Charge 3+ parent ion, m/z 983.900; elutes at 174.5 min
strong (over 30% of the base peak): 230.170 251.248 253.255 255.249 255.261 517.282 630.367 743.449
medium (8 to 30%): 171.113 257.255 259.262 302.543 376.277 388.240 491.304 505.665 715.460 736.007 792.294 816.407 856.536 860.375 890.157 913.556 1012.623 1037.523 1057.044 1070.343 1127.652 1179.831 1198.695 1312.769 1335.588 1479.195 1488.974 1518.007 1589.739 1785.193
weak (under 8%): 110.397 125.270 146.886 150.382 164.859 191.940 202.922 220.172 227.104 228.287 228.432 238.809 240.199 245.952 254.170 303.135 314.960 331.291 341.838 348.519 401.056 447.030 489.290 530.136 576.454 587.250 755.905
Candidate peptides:
1) [TMT6plex]-GTELLLGVDALGLNVYEK[TMT6plex]DDK[TMT6plex] (confidence 0.99)
Modified residues: a TMT 6/10/11-plex tag on the N-terminus, a TMT 6/10/11-plex tag on K18 and a TMT 6/10/11-plex tag on K21; Calculated mass: 2948.6679 Da; Share of listed intensity explained: 34%; Bonds covered: 11 of 20; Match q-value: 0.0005; Neutral mass: 2948.678 Da; Residues the ladder does not order: G1-T2, L11-D19
Labelled peaks: 230.17 cleaved tag, 376.28 y1, 388.24 b2, 489.29 a3, 491.30 y2, 517.28 b3, 630.37 b4, 715.46 a5, 743.45 b5, 856.54 b6, 913.56 b7, 1012.62 b8, 1127.65 b9, 1198.70 b10

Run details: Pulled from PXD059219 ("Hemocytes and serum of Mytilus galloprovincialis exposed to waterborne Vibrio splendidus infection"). The sample under study is from Mytilus galloprovincialis. Conditions of this sample: run type: fraction series; material: hemocytes; tmt mix: 5 control and 5 Vibrio splendidus infected pools; fraction: high pH fraction 6. Protease: trypsin. Acquisition was done on LTQ Orbitrap Elite.